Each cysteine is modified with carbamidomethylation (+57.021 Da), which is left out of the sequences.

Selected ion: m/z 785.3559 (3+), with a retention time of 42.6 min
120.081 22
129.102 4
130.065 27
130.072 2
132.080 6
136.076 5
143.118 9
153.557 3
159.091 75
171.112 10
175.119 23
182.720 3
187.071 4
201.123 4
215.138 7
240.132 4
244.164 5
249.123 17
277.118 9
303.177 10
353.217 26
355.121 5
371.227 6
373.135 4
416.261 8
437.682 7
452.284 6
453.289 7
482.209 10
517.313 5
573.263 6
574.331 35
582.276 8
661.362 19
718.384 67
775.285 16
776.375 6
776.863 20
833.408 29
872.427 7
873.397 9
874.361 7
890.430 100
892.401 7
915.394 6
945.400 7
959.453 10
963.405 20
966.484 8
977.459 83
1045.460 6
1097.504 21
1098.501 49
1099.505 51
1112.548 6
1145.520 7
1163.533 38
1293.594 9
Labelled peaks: 120.081: imm. F | 143.118: internal VA-CO | 159.091: imm. W | 171.112: internal VA | 175.119: y1 | 187.071: internal EG | 215.138: internal TL | 249.123: a2 | 277.118: b2 | 303.177: y2 | 373.135: internal EGGE | 416.261: y3 | 517.313: y4 | 574.331: y5 | 582.276: y11++ | 661.362: y6 | 718.384: y7 | 775.285: b8-H2O | 833.408: y8 | 872.427: y9-H2O | 873.397: y9-NH3 | 874.361: b9-H2O | 890.430: y9 | 945.400: b10-H2O | 959.453: y10-H2O | 963.405: b10 | 977.459: y10 | 1163.533: y11
Best match: FEGGEDASVAVEWSGDGSGTLQR, secure
Monoisotopic mass: 2353.0458 Da; Precursor error: +0.0 ppm; Taxon: Homo sapiens; Observed mass: 2353.046 Da

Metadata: Organism of origin: Homo sapiens. Cleaved with trypsin. Frag. method: HCD.